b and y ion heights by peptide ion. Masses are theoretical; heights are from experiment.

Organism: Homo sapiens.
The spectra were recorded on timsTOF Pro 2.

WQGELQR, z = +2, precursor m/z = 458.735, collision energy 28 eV
303.1775 13 y(2)
315.1452 22 b(2)
416.2616 23 y(3)
545.3042 11 y(4)
602.3256 100 y(5)
730.3842 41 y(6)

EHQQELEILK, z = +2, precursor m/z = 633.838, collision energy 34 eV
260.1969 53 y(2)
267.1088 100 b(2)
373.2809 48 y(3)
395.1674 89 b(3)
502.3235 56 y(4)
523.2260 49 b(4)
615.4076 15 y(5)
652.2686 32 b(5)
744.4502 43 y(6)
765.3526 43 b(6)
872.5088 26 y(7)
894.3952 44 b(7)
1000.5673 69 y(8)
1007.4792 49 b(8)

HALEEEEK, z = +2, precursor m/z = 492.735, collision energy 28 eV
209.1033 82 b(2)
276.1554 75 y(2)
322.1874 42 b(3)
451.2299 54 b(4)
534.2406 100 y(4)
580.2725 49 b(5)
663.2832 15 y(5)
709.3151 95 b(6)
776.3672 17 y(6)
838.3577 40 b(7)
847.4044 89 y(7)

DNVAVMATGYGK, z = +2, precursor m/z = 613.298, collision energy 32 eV
230.0771 40 b(2)
400.1827 25 b(4)
424.2191 90 y(4)
525.2667 46 y(5)
727.3444 85 y(7)
826.4128 92 y(8)
897.4499 100 y(9)